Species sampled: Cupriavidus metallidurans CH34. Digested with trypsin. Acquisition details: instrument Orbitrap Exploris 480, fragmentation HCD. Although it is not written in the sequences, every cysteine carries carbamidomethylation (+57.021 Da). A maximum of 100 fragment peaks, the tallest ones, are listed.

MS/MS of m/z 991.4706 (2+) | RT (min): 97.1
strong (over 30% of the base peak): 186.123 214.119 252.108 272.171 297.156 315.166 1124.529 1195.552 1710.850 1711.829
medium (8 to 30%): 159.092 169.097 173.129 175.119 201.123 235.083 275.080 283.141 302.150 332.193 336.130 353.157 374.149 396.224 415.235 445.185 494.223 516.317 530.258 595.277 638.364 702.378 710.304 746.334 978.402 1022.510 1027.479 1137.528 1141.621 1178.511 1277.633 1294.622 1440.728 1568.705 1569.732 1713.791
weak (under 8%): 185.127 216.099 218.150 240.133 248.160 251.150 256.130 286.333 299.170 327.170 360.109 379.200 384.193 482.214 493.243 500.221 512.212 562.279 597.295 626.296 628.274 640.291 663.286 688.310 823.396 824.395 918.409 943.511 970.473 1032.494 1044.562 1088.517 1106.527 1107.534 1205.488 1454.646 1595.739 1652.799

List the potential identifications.
NVTVNCVAPGFIDTDMTK (confident, 99%)

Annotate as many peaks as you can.
186.12 = a2; 214.12 = b2; 248.16 = y2; 297.16 = b3-H2O; 302.15 = int. PGF; 315.17 = b3; 374.15 = int. VNC; 379.20 = y3; 396.22 = b4-H2O; 415.24 = int. PGFI; 445.19 = int. NCVA; 494.22 = y4; 530.26 = int. PGFID; 595.28 = y5; 688.31 = b6; 710.30 = y6; 823.40 = y7; 1027.48 = y9; 1106.53 = y10-H2O; 1107.53 = y10-H2O isotope; 1124.53 = y10; 1195.55 = y11; 1294.62 = y12; 1454.65 = y13; 1568.71 = y14

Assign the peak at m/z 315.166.
The ion b3 gives the peak at m/z 315.166; it corresponds to the first 3 residues (NVT), charge 1+.